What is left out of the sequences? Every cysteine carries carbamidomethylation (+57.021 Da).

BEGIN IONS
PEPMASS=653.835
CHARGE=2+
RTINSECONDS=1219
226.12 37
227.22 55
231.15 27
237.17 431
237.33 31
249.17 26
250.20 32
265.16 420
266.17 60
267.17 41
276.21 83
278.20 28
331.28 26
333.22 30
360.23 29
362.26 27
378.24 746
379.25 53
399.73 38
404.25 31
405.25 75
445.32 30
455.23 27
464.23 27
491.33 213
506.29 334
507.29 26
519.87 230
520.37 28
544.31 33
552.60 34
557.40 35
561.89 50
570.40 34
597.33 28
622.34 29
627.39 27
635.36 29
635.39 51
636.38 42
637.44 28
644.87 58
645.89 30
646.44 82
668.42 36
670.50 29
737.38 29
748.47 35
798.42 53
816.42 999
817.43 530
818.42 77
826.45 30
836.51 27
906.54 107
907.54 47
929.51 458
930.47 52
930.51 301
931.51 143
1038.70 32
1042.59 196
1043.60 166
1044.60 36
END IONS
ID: TYLLYFTETR, 0.99
Monoisotopic mass: 1305.6605 Da; Cleavages seen: 6 of 9; Protein: General amino acid permease AGP2 (AGP2, P38090); Location: 76-85; Protein's organism: Saccharomyces cerevisiae; Neutral mass: 1305.655 Da; Order taken from the database: T1-Y2, Y5-F6, T9-R10
What each peak is: 237.17: a2, 265.16: b2, 276.21: y2, 360.23: b3-H2O, 378.24: b3, 379.25: b3+i, 405.25: y3, 491.33: b4, 506.29: y4, 507.29: y4+i, 635.39: y5-H2O, 644.87: precursor-H2O^2, 798.42: y6-H2O, 816.42: y6, 817.43: y6+i, 929.51: y7, 930.47: y7+i, 1042.59: y8

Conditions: This sample is of Saccharomyces cerevisiae origin. Sample conditions: strain: BY4741; material: isolated vacuoles; genotype: vps35 deletion; time: stationary phase. Protease for the digest: trypsin. MS2 resolution: low (0.5 m/z tolerance).